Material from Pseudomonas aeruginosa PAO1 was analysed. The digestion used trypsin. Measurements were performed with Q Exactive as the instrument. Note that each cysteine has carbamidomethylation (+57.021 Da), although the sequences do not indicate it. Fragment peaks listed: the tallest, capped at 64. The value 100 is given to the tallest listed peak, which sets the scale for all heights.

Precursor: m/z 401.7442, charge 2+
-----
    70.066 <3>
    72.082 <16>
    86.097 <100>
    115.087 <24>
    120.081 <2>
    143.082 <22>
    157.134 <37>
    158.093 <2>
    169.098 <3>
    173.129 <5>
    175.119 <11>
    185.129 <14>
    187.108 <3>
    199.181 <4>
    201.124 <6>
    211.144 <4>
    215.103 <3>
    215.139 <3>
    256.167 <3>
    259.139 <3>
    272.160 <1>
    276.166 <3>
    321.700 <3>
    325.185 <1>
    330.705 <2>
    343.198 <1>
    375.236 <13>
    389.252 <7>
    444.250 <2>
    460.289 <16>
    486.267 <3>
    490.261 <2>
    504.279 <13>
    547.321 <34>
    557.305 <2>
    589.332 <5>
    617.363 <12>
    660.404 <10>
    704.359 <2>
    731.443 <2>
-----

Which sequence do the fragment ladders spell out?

The precursor ion at m/z 401.7442 carries charge 2+, so its neutral mass is 801.474 Da.

y series, C-terminal residue first, counted from water plus a proton (19.018):
y1 175.119: +156.101 = R
y2 276.166: +101.047 = T
y3 389.252: +113.086 = L/I
y4 460.289: +71.037 = A
y5 547.321: +87.032 = S
y6 660.404: +113.083 = L/I
y7 731.443: +71.039 = A
Going from the last y ion to the whole peptide (MH+): 71.04 = A

Stepping through the b ions from the N-terminus, beginning from a proton (1.007):
b2 143.082: +142.075 = tentatively A + A
b3 256.167: +113.085 = L/I
b4 343.198: +87.031 = S

Match: AALSALTR, calculated mass 801.471 Da. The steps do not tell L from I, so the letters chosen there are not shown by the ladders.

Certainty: very high, 99%
Peak assignments:
* 86.097 = imm L/I
* 157.134 = int AL-CO
* 547.321 = y5
* 115.087 = a2
* 143.082 = b2
* 460.289 = y4
* 185.129 = int AL
* 175.119 = y1
* 660.404 = y6
* 389.252 = y3
* 201.124 = int LS
* 173.129 = int LS-CO
* 256.167 = b3
* 276.166 = y2
* 215.139 = int LT
* 321.700 = y6-H2O^2
* 259.139 = y2-NH3
* 158.093 = y1-NH3
* 330.705 = y6^2
* 731.443 = y7
* 343.198 = b4
* 272.160 = int ALS
* 325.185 = b4-H2O
Likely interfering peptide: VDVDSLR/2 at m/z 402.22, with b2 215.103, y3 375.236, y4 490.261, y5 589.332, y6 704.359